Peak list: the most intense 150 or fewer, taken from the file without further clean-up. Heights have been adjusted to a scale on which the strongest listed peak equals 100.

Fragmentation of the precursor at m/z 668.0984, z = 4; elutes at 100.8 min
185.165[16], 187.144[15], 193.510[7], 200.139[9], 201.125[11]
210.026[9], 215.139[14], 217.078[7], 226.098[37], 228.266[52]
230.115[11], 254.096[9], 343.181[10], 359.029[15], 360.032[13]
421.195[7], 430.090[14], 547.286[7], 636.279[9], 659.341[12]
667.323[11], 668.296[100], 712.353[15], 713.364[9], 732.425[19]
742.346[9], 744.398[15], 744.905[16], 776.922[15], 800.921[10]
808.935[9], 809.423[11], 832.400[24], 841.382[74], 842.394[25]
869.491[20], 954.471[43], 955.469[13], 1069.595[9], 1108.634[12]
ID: VVHDNFEIVEGLM(ox)TTVHAITATQK (90%)
Mods: oxidation on M13 | Molecular formula: C117H189N31O38S | Mass error: +4.3 ppm | Matched intensity: 36% | Bonds covered: 9 of 23 | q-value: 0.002 | Protein match: Glyceraldehyde-3-phosphate dehydrogenase (LOC112463661, A0A6J1QTZ3) | Position in protein: 160-183
Fragment annotation:
421.195,b7++
659.341,y12++
712.353,b6+
732.425,y7+
744.398,y14++
744.905,y14++ iso1
776.922,y15-CH4SO++
808.935,y15++
841.382,b7+
869.491,y8+
954.471,b8+
955.469,b8+ iso1
1069.595,y10+

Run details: Taxon: Temnothorax nylanderi. The proteins had been digested by trypsin. Instrument used: Q Exactive HF. Fragmentation used: HCD.